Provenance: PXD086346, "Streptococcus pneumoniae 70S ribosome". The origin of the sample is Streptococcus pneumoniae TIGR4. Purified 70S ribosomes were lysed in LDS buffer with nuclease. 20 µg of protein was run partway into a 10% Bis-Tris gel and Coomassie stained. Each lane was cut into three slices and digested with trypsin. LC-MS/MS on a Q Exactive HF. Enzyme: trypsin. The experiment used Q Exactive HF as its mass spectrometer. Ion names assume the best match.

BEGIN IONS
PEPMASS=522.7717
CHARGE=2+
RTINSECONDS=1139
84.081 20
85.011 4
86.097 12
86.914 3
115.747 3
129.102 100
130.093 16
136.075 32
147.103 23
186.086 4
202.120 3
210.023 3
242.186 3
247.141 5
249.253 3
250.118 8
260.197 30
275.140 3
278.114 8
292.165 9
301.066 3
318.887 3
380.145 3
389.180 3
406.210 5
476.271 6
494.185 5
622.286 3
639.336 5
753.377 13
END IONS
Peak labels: 260.197: y2 +LK, 476.271: y4 +TD, 639.336: y5 +Y, 753.377: y6 +N, 292.165: b2 +YK, 406.210: b3 +N, 129.102: y1-18, 242.186: y2-18, 275.140: b2-17, 389.180: b3-17, 380.145: int. YTD, 494.185: int. NYTD, 84.081: K-17 immonium, 86.097: L/I immonium, 136.075: Y immonium
Best match: YKNYTDLK (prob. 99%)
Mods: none; Calculated monoisotopic mass: 1043.5288 Da; Share of listed intensity explained: 73%; Backbone bonds with an ion: 4 of 7; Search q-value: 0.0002; Residues whose order the peaks leave open: Y1-K2, T5-D6, L7-K8